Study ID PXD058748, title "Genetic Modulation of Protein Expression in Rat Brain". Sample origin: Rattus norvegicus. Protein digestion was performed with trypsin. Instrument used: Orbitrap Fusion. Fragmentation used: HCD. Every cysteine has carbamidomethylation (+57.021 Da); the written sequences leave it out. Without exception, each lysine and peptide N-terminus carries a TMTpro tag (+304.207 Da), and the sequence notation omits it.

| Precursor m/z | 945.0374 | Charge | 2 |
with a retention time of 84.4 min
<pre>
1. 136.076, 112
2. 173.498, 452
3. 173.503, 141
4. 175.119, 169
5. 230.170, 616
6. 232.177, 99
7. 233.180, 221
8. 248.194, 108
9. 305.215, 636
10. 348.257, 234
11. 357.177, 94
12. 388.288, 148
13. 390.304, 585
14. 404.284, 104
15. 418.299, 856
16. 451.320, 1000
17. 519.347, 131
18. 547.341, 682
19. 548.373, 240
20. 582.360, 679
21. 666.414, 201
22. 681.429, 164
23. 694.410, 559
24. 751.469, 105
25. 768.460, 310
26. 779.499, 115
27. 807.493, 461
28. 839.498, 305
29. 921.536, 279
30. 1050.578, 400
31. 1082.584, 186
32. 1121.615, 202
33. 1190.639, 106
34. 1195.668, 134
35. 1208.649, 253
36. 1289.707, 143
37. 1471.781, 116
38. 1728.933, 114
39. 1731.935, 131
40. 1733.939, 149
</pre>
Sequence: IEFLNEASVMK (secure, 99%)
Mods: only the fixed ones
Chemical formula: C73[13C]14H143N15[15N]4O24S
Precursor error: -1.2 ppm
Intensity explained: 73%
Fragment matches:
cleaved tag 305.215
internal LNE 357.177
a(1) 390.304
b(1) 418.299
y(1) 451.320
a(2) 519.347
b(2) 547.341
y(2) 582.360
a(3) 666.414
y(3) 681.429
b(3) 694.410
y(4) 768.460
a(4) 779.499
b(4) 807.493
y(5) 839.498
b(5) 921.536
b(6) 1050.578
y(7) 1082.584
b(7) 1121.615
b(8)-H2O 1190.639
y(8) 1195.668
b(8) 1208.649
b(9)-H2O 1289.707
y(10) 1471.781